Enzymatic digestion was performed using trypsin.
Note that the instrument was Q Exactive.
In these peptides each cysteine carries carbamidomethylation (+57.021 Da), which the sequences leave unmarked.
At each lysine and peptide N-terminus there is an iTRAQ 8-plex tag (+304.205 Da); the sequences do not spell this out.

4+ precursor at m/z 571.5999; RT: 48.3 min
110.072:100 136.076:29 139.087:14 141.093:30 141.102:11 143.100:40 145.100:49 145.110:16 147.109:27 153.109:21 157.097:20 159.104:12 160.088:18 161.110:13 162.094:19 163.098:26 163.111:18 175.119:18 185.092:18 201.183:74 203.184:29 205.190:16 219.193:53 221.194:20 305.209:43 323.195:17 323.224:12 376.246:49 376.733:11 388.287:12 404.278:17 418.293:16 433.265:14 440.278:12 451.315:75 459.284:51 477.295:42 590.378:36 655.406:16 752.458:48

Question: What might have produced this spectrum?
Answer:
1) ATLPSPDKLPGFK, probability 99%

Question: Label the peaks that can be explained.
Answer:
451.32: y1
655.41: y3
752.46: y4
376.73: y4++
376.25: b1
477.30: b2
590.38: b3
459.28: b2-H2O
305.21: whole tag

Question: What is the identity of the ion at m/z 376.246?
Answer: The signal at m/z 376.246 is annotated b1: the first residue (A), charge 1+.

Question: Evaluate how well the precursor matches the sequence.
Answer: -2.7 ppm, based on a calculated m/z of 571.6014.

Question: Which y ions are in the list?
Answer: y1, y3 and y4.

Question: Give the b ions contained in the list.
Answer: b1, b2 and b3.